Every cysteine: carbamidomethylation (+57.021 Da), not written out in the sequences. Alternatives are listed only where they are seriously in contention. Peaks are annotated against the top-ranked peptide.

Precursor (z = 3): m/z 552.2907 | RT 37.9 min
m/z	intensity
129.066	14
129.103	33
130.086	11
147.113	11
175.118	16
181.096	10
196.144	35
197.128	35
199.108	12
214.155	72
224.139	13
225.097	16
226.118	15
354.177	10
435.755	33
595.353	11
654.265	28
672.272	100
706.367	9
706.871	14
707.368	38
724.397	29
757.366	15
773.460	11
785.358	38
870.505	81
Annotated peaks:
- y1+ +K, 147.11
- y7+, 870.51
- y7++, 435.76
- b2+ +HS, 225.10
- b7+, 672.27
- b8+ +I, 785.36
- y1-H2O+, 129.10
- y1-NH3+, 130.09
- y13-NH3++, 707.37
- b7-H2O+, 654.27
- a8+, 757.37
- internal PQ, 226.12
- internal PQQ, 354.18
- internal PQQKL, 595.35
- internal PQQKLE, 724.40
Peptide call: HSFADGGIPQQKLEK
Estimated confidence: 0.90
Formula: C73H115N21O23 | Share of listed intensity explained: 66% | Bonds covered: 4 of 14 | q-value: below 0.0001 | From protein: DNA gyrase subunit B (gyrB, A0AAJ5VBE1) | Residues: 172-186 | Measured neutral mass: 1653.850 Da | Order not fixed by the main ion series: H1-S2, F3-G7, P9-E14

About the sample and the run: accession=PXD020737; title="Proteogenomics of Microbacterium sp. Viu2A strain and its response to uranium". Organism of origin: Microbacterium sp. Sample conditions: strain: Viu2A. Proteins were cut into peptides with trypsin. MS used: Q Exactive HF.